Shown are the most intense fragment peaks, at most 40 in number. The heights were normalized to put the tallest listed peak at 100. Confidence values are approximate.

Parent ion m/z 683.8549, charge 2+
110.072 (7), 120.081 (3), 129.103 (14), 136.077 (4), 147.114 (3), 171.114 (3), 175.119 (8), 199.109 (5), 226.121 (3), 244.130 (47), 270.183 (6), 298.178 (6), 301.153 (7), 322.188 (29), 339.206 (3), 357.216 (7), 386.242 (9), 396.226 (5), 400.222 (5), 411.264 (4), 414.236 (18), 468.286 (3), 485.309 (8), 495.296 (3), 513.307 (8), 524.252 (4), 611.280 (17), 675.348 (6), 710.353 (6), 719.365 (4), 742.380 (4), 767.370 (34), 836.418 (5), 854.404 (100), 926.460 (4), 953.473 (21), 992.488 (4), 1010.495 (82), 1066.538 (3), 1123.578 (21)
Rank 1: SGVLGVSGVSSDFR
Reliability: very strong, 99%
Mods: none
Formula: C58H95N17O21
Precursor mass error: +4.7 ppm
Matched intensity: 87%
Bonds covered: 10 of 13
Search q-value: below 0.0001
From protein: Acetate kinase (ackA, A0A8S0Y446)
Residues: 272-285
Organism: Acididesulfobacillus acetoxydans
Measured neutral mass: 1365.695 Da
Order taken from the database: S1-V3, S11-D12
Fragment ions:
m/z 120.081: F immonium
m/z 171.114: int(LG)
m/z 175.119: y1
m/z 226.121: b3-H2O
m/z 244.130: b3
m/z 270.183: int(GVL)
m/z 301.153: int(GVSG)
m/z 322.188: y2
m/z 339.206: b4-H2O
m/z 357.216: b4
m/z 386.242: a5
m/z 396.226: b5-H2O
m/z 414.236: b5
m/z 485.309: a6
m/z 495.296: b6-H2O
m/z 513.307: b6
m/z 524.252: y4
m/z 611.280: y5
m/z 675.348: precursor-NH3++
m/z 710.353: y6
m/z 767.370: y7
m/z 854.404: y8
m/z 953.473: y9
m/z 992.488: y10-H2O
m/z 1010.495: y10
m/z 1123.578: y11

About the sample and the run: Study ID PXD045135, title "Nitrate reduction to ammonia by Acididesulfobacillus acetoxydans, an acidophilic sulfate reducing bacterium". The analysed material came from Acididesulfobacillus acetoxydans. Experimental condition: strain: DSM 29876; material: cells; medium: anoxic basal medium with glycerol and yeast extract; time: mid-exponential phase; treatment: nitrate as electron acceptor (20 mM nitrate). Digestion of the proteins employed trypsin. The spectra come from Orbitrap Exploris 480, and fragmentation was by HCD.